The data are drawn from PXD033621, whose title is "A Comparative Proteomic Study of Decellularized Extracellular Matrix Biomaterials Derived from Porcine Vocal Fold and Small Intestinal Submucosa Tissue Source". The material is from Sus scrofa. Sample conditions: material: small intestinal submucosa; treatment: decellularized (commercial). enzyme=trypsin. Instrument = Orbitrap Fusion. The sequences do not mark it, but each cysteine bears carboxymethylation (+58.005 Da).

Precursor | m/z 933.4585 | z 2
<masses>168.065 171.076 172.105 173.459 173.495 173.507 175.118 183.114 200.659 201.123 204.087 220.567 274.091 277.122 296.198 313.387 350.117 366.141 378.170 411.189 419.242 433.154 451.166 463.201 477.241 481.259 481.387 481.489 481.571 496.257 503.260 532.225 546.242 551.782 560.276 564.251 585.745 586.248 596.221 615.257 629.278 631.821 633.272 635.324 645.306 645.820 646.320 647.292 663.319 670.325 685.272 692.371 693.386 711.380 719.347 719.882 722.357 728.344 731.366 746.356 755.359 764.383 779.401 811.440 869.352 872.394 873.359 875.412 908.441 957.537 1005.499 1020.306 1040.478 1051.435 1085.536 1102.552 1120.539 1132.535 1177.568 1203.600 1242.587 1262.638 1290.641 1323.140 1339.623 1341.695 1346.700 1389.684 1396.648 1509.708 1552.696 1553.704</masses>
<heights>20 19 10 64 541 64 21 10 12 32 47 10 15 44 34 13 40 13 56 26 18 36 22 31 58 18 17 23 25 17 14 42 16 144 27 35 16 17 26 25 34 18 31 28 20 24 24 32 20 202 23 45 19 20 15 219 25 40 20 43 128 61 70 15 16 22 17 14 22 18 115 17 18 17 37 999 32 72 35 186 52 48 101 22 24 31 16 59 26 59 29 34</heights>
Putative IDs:
#1 VTIM[Dioxidation]WTPPESPVTGYR - high
Modified residues: dioxidation on M4
Formula: C84H128N20O26S
Theoretical neutral mass: 1864.9029 Da
Bonds covered: 11 of 15
Residues the ladder does not order: V1-T2, P11-V12, T13-Y15
Annotated peaks: 1102.552 = y(10), 1203.600 = y(11), 551.782 = y(10)^2, 1005.499 = y(9), 779.401 = y(7), 1389.684 = y(12), 477.241 = b(4), 378.170 = y(3)-17, 692.371 = y(6), 277.122 = internal-IM[Dioxidation], 746.356 = b(6)-18, 350.117 = internal-M[Dioxidation]W, 1085.536 = y(10)-17, 433.154 = internal-M[Dioxidation]WT-18, 564.251 = internal-TIM[Dioxidation]W, 296.198 = b(3)-18, 1553.704 = y(13)+i, 201.123 = b(2), 463.201 = internal-IM[Dioxidation]W, 1552.696 = y(13), 635.324 = a(5), 411.189 = internal-PPES, 451.166 = internal-M[Dioxidation]WT, 908.441 = y(8), 175.118 = y(1), 645.306 = b(5)-18, 663.319 = b(5), 496.257 = y(4), 503.260 = y(9)^2, 875.412 = y(15)-17^2, 183.114 = b(2)-18